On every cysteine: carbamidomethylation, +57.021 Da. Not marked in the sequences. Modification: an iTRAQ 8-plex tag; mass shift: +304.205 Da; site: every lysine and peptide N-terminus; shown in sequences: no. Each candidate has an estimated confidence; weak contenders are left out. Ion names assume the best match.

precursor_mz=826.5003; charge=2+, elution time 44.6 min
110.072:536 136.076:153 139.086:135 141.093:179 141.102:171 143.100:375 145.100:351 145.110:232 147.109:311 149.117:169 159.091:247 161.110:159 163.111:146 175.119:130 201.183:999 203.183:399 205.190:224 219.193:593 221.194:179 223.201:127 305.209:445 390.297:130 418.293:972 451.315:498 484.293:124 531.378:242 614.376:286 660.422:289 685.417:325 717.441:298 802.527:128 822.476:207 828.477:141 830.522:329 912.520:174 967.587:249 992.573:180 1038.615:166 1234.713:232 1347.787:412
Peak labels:
451.315 → y1
614.376 → y2
685.417 → y3
822.476 → y4
992.573 → y6
1234.713 → y8
418.293 → b1
531.378 → b2
660.422 → b3
717.441 → b4
830.522 → b5
967.587 → b6
484.293 → b6++
1038.615 → b7
390.297 → a1
802.527 → a5
110.072 → imm. H
136.076 → imm. Y
305.209 → intact tag
ID: ILEGLHAYK (99%)
Calculated monoisotopic mass: 1650.9919 Da
Cleavages seen: 8 of 8
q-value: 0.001
Protein match: Uncharacterized protein (PCOR1329_LOCUS6440, A0ABN9PYR0)
Position in protein: 67-75

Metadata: The sample derives from Prorocentrum donghaiense. Experimental condition: material: cells; medium: K medium in filtered seawater (30 psu); itraq mix: 19, 22, 25 and 28 °C, two biological replicates each. The enzyme used for digestion was trypsin. Which instrument and fragmentation? Q Exactive and HCD.